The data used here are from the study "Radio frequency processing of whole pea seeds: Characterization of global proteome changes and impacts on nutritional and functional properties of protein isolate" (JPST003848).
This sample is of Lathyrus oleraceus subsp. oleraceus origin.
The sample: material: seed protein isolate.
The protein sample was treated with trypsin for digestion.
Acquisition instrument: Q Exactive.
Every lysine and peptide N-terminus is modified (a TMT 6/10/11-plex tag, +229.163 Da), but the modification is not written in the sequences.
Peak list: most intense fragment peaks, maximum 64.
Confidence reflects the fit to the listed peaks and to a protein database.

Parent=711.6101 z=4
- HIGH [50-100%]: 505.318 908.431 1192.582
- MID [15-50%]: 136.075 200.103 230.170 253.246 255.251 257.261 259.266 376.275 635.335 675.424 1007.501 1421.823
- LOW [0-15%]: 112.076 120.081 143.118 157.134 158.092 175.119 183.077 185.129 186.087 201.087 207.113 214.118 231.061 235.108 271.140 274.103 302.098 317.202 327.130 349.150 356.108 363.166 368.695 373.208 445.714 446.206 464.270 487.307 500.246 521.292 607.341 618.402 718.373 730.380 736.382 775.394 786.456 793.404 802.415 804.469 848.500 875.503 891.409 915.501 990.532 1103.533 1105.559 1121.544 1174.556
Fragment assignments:
* 376.275 = y1
* 505.318 = y2
* 618.402 = y3
* 675.424 = y4
* 804.469 = y5
* 875.503 = y6
* 990.532 = y7
* 1105.559 = y8
* 317.202 = b1
* 464.270 = b2
* 521.292 = b3
* 635.335 = b4
* 736.382 = b5
* 793.404 = b6
* 908.431 = b7
* 1007.501 = b8
* 1121.544 = b9
* 1192.582 = b10
* 487.307 = y2-H2O
* 786.456 = y5-H2O
* 718.373 = b5-H2O
* 775.394 = b6-H2O
* 891.409 = b7-NH3
* 1103.533 = b9-H2O
* 607.341 = a4
* 157.134 = internal AI-CO
* 158.092 = internal NA-CO
* 183.077 = internal AE-H2O
* 185.129 = internal AI
* 186.087 = internal NA
* 200.103 = internal AQ
* 201.087 = internal AE
* 207.113 = internal AY-CO
* 214.118 = internal VN
* 231.061 = internal DD
* 235.108 = internal AY
* 271.140 = internal AQA
* 274.103 = internal TGD
* 302.098 = internal DDA
* 349.150 = internal NAY
* 363.166 = internal YAQ
* 120.081 = imm(F)
* 136.075 = imm(Y)
* 230.170 = tag ion
Proposed peptide: SFGNTGDVNAYAQAIDDAEGLEK
Estimated confidence: 0.99
Formula: C117[13C]8H193N29[15N]2O44
Calculated monoisotopic mass: 2842.4027 Da
Intensity explained: 74%
Cleavages seen: 18 of 22
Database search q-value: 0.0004
Precursor neutral mass: 2842.411 Da
Order taken from the database: Y11-I15